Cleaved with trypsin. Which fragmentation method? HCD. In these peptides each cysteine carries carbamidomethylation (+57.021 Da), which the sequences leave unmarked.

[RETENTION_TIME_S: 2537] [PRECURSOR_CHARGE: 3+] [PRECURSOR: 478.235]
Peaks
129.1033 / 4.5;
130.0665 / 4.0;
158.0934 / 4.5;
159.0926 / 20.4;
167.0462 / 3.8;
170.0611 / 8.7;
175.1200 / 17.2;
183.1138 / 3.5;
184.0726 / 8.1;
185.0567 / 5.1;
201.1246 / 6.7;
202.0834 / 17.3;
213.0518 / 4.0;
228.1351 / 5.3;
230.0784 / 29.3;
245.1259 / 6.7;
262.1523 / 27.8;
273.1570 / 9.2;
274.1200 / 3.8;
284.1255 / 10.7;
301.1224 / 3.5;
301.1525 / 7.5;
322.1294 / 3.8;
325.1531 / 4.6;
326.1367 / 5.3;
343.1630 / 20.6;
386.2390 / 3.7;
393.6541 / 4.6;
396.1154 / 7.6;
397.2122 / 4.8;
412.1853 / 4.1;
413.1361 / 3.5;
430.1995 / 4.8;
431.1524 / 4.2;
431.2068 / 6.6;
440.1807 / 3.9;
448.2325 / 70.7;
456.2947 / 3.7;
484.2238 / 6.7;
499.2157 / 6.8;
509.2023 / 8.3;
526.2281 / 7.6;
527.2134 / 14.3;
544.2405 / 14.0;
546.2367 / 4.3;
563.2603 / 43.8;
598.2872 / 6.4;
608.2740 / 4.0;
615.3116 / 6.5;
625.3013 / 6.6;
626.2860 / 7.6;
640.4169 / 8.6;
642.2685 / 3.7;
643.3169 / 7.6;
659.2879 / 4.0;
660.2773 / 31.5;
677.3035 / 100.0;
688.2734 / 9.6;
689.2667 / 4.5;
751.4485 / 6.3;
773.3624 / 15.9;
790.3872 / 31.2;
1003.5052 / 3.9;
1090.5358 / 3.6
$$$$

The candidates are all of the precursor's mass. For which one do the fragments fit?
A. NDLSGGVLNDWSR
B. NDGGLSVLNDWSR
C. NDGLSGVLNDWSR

Select A (NDLSGGVLNDWSR). Count of matched b and y ions: 12 for A, 9 for B and 9 for C.

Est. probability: 0.99
Labelled peaks:
158.09,y1-NH3
159.09,immonium W
175.12,y1
183.11,LS-H2O internal
201.12,LS internal
202.08,a2
213.05,b2-NH3
228.14,LN internal
230.08,b2
245.13,y2-NH3
262.15,y2
274.12,WS internal
301.15,SGGV internal
325.15,b3-H2O
326.14,b3-NH3
343.16,b3
412.19,b4-H2O
430.20,b4
431.21,y3-NH3
448.23,y3
526.23,b6-H2O
527.21,b6-NH3
544.24,b6
546.24,y4-NH3
563.26,y4
625.30,b7-H2O
626.29,b7-NH3
659.29,y5-H2O
660.28,y5-NH3
677.30,y5
773.36,y6-NH3
790.39,y6
1003.51,y9
1090.54,y10